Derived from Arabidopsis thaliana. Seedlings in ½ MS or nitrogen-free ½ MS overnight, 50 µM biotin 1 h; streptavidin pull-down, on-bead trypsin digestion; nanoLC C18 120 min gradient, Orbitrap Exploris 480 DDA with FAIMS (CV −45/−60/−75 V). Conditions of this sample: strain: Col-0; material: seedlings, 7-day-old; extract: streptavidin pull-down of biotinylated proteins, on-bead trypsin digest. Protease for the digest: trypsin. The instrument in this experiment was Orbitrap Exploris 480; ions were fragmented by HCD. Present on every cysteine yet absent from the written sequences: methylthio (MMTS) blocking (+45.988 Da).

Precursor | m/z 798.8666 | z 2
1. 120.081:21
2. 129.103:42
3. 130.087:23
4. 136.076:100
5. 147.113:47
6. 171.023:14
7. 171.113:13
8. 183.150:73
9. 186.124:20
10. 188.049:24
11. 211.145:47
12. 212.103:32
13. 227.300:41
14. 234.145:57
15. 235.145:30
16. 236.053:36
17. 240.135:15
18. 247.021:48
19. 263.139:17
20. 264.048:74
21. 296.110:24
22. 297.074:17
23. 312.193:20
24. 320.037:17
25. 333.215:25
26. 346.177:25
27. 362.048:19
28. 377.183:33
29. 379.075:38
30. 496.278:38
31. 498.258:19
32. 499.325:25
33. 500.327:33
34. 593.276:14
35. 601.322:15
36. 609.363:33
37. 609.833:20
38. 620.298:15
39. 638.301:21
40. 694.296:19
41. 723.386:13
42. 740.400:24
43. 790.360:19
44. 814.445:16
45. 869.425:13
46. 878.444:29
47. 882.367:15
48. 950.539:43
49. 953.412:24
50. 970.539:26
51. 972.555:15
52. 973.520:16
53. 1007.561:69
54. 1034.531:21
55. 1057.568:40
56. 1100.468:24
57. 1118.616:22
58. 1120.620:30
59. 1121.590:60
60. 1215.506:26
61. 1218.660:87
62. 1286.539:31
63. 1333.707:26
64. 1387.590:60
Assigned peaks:
129.103 y(1)-H2O
130.087 y(1)-NH3
136.076 imm Y
147.113 y(1)
183.150 int PL-CO
211.145 int PL
212.103 int PN
234.145 y(2)
235.145 int YV-CO
236.053 a(2)
247.021 b(2)-NH3
263.139 int YV
264.048 b(2)
333.215 y(3)
362.048 b(3)-NH3
379.075 b(3)
496.278 y(4)
601.322 y(11)-NH3++
609.363 y(5)
609.833 y(11)++
740.400 y(6)
790.360 parent-NH3++
950.539 y(8)
1007.561 y(9)
1218.660 y(11)
Top candidate: NCDPNGPLMLYVSK
ID confidence: 0.99
Chemical formula: C68H109N17O21S3 | Calculated monoisotopic mass: 1595.7146 Da | Share of listed intensity explained: 53% | Backbone bonds with an ion: 10 of 13 | Source protein: Elongation factor 2 (LOS1, Q9ASR1) | Location: 369-382 | Order not shown by the fragments: N1-C2, P4-N5, P7-L8